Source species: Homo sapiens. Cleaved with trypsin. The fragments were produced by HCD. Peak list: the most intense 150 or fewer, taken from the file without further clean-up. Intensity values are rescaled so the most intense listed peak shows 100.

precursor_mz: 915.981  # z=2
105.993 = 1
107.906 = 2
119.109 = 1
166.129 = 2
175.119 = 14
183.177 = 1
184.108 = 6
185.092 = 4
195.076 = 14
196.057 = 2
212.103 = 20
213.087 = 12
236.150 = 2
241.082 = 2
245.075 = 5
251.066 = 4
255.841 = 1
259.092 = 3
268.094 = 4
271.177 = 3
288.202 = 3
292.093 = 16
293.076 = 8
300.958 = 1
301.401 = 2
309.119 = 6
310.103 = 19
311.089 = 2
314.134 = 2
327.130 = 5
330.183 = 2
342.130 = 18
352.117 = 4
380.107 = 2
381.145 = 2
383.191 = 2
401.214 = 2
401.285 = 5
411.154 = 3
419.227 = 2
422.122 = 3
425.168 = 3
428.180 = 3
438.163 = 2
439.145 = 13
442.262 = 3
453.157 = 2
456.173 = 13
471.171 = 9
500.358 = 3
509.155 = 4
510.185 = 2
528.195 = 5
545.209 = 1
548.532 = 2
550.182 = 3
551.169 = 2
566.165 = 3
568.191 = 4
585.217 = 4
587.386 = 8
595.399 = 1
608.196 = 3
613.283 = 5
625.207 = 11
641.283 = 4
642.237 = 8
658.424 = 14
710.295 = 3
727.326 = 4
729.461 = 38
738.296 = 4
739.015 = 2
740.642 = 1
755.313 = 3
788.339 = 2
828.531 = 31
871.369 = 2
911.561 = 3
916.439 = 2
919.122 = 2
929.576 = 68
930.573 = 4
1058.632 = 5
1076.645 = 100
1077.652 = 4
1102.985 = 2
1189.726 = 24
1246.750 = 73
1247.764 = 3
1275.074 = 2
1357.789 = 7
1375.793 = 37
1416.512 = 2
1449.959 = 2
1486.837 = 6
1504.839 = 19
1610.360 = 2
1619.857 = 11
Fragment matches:
175.119: y1
288.202: y2
401.285: y3
500.358: y4
587.386: y5
658.424: y6
729.461: y7
828.531: y8
929.576: y9
1076.645: y10
1189.726: y11
1246.750: y12
1375.793: y13
1504.839: y14
1619.857: y15
212.103: b2
327.130: b3
456.173: b4
585.217: b5
642.237: b6
755.313: b7
271.177: y2-NH3
911.561: y9-H2O
1058.632: y10-H2O
1357.789: y13-H2O
1486.837: y14-H2O
195.076: b2-NH3
309.119: b3-H2O
310.103: b3-NH3
438.163: b4-H2O
439.145: b4-NH3
568.191: b5-NH3
625.207: b6-NH3
738.296: b7-NH3
184.108: a2
428.180: a4
727.326: a7
185.092: int PD-CO
213.087: int PD
241.082: int EE-H2O
245.075: int DE
259.092: int EE
342.130: int PDE
419.227: int GLFT
471.171: int PDEE
528.195: int PDEEG
930.573: y9 M+1
1077.652: y10 M+1
1247.764: y12 M+1
Sequence: NPDEEGLFTVAASVIIR - near certain
Mods: none | Chemical formula: C81H131N21O27 | Share of listed intensity explained: 84% | Species: Homo sapiens